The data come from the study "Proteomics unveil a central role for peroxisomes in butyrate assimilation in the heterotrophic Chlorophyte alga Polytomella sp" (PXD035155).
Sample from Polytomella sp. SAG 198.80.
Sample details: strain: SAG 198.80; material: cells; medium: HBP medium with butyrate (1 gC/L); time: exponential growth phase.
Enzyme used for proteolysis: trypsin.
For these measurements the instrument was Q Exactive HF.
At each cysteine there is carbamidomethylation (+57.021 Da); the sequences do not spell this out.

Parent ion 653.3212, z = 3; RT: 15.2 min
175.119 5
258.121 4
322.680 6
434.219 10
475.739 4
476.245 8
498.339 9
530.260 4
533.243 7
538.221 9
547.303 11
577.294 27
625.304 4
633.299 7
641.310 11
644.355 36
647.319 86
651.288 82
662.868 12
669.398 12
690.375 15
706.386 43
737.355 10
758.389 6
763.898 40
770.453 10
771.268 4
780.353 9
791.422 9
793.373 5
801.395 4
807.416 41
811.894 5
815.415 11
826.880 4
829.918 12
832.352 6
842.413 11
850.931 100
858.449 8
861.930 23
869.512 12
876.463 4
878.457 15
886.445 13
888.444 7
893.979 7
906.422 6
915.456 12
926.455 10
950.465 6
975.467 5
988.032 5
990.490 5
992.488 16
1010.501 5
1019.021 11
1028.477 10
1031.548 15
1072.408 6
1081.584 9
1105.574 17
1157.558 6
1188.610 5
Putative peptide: QESSDSSRPDVSNAPLIR
Assignment confidence: high
Modified residues: none
Molecular formula: C79H132N26O32
Precursor mass error: -4.2 ppm
Explained intensity: 42%
Bond coverage: 10 of 17
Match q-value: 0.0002
Protein match: aspartyl aminopeptidase (PPAR00522_LOCUS1995, A0A7S0YAC3)
Protein positions: 197-214
Measured neutral mass: 1956.942 Da
Explained peaks:
175.119 y1
498.339 y4
647.319 parent-H2O+++
662.868 y12++
706.386 y13++
763.898 y14++
770.453 y7
807.416 y15++
826.880 b16-H2O++
842.413 y16-NH3++
850.931 y16++
869.512 y8
915.456 y17++
1072.408 b10-NH3